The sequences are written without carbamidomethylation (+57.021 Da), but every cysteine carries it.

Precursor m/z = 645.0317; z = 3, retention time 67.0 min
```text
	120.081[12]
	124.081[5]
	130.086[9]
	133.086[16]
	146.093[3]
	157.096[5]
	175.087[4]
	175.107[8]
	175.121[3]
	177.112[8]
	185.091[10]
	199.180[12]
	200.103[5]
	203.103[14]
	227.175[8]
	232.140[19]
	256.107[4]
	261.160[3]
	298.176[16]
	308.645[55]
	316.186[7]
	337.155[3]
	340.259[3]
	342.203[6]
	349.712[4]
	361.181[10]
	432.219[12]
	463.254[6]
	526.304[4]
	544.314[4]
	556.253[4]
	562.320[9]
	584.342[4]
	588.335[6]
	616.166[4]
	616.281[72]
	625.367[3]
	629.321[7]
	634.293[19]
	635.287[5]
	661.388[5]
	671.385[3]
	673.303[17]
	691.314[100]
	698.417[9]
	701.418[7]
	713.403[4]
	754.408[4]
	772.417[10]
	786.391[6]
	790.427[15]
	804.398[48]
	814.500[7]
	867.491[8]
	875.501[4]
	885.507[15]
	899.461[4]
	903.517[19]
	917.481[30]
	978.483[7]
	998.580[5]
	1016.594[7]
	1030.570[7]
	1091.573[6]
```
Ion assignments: {"175.121": "y1+", "232.140": "y2+", "361.181": "y3+", "432.219": "y4+", "634.293": "y5+", "691.314": "y6+", "804.398": "y7+", "917.481": "y8+", "1030.570": "y9+", "203.103": "b2+", "316.186": "b3+", "463.254": "b4+", "562.320": "b5+", "661.388": "b6+", "790.427": "b7+", "903.517": "b8+", "1016.594": "b9+", "616.281": "y5-H2O+", "308.645": "y5-H2O++", "673.303": "y6-H2O+", "337.155": "y6-H2O++", "786.391": "y7-H2O+", "185.091": "b2-H2O+", "298.176": "b3-H2O+", "544.314": "b5-H2O+", "772.417": "b7-H2O+", "885.507": "b8-H2O+", "998.580": "b9-H2O+", "175.107": "a2+", "199.180": "internal-LI-CO", "227.175": "internal-LI", "261.160": "internal-LF", "340.259": "internal-LIL", "342.203": "internal-VEL", "120.081": "F immonium"}
Shortlist:
#1 TTLFVVELILIGW(ox)AEGR, very likely
Chemical formula: C91H145N21O25
Mass error: +0.6 ppm
Backbone bonds with an ion: 15 of 16
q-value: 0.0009
Precursor neutral mass: 1932.073 Da
Order not shown by the fragments: none

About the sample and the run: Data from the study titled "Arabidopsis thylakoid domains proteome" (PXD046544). The sample analysed here came from Arabidopsis thaliana. Recorded for this sample: strain: Col-0; genotype: wild type; material: thylakoid grana fraction. Protein digestion was performed with trypsin. The instrument was Q Exactive, and the fragmentation method was HCD.